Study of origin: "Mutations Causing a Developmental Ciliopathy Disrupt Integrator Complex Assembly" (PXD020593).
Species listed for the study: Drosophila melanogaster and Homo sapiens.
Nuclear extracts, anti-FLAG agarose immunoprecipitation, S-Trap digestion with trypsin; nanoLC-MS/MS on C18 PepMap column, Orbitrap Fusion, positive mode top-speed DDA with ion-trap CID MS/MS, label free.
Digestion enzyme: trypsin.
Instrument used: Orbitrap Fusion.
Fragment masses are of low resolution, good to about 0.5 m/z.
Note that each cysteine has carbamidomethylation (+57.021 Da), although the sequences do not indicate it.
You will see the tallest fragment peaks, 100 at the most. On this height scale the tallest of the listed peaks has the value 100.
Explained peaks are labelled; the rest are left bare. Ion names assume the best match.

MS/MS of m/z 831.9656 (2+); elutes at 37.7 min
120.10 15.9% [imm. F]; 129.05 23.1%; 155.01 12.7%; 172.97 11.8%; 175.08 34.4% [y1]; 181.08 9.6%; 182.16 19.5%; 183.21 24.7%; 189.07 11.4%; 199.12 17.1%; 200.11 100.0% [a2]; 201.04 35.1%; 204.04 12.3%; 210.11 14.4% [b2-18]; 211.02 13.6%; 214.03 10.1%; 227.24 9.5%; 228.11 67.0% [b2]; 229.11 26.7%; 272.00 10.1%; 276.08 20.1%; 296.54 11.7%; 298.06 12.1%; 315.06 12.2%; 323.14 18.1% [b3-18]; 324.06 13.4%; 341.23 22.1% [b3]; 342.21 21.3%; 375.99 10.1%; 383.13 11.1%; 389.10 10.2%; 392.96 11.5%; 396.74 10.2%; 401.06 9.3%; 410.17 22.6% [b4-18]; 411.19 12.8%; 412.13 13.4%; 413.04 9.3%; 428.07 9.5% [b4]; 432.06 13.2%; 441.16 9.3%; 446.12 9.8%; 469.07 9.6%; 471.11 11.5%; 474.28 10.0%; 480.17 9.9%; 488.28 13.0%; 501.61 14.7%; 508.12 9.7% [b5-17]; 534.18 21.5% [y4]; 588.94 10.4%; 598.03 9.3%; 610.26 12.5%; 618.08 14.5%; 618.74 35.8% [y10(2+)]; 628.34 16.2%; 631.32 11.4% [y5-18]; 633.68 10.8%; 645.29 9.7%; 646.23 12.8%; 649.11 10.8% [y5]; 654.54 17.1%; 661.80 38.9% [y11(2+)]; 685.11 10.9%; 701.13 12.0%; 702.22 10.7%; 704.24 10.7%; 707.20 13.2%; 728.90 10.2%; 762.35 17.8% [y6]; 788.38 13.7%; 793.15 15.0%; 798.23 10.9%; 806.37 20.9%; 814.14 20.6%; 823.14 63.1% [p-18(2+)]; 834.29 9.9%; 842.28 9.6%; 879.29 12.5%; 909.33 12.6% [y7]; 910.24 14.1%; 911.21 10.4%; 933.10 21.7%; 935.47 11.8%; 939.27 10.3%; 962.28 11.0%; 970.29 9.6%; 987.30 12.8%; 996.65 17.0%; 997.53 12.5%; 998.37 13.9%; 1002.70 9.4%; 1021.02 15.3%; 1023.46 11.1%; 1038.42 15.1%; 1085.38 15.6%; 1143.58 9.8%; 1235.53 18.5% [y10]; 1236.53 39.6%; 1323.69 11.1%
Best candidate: QVLSPTQFLDFVIR
Confidence in the match: 99%
PTMs: none | Formula: C78H123N19O21 | Mass error: +1.5 ppm | Explained intensity: 33% | Bonds covered: 8 of 13 | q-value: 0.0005 | From protein: Shattered (shtd, Q9VXV3) | Location: 678-691 | Observed mass: 1661.917 Da | Order not shown by the fragments: Q1-V2, P5-Q7, F11-I13